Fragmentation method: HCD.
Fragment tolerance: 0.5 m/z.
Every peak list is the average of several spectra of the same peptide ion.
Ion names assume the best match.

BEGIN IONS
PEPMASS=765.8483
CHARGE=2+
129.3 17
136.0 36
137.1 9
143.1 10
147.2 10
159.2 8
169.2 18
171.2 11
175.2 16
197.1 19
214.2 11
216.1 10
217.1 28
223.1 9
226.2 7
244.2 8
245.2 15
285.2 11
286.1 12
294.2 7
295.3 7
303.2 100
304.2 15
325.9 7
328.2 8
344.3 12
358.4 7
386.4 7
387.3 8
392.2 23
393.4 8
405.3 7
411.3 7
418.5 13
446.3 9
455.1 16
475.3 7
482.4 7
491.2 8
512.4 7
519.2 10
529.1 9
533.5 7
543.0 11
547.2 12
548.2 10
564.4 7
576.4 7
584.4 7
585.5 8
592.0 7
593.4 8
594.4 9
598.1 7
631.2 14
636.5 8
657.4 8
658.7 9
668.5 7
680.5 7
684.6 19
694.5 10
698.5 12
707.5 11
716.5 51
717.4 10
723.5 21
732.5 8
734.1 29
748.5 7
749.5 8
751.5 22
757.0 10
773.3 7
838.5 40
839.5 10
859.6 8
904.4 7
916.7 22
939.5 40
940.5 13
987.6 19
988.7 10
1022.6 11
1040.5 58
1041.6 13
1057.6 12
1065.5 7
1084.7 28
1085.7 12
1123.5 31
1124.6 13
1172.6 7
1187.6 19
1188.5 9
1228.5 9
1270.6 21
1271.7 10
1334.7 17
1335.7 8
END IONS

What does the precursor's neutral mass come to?
1529.682 Da = 2 × (m/z − 1.00728).

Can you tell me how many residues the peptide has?
It contains 13 residues.

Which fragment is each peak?
* 303.2 = y_2
* 1040.5 = y_9
* 716.5 = y_12(2+)
* 838.5 = y_7
* 939.5 = y_8
* 751.5 = y_6
* 197.1 = b_2
* 1187.6 = y_10
* 169.2 = a_2
* 1334.7 = y_11
* 175.2 = y_1
* 940.5 = y_8 13C
* 1041.6 = y_9 13C
* 344.3 = b_3
* 547.2 = y_4
* 285.2 = y_2-18
* 839.5 = y_7 13C
* 757.0 = parent-18(2+)
* 694.5 = y_5
* 1188.5 = y_10 13C
* 594.4 = y_10(2+)
* 1228.5 = b_11
* 491.2 = b_4
* 1335.7 = y_11 13C
* 564.4 = a_5

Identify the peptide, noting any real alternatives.
VPFM(+15.99)TTSGFEDQR (secure)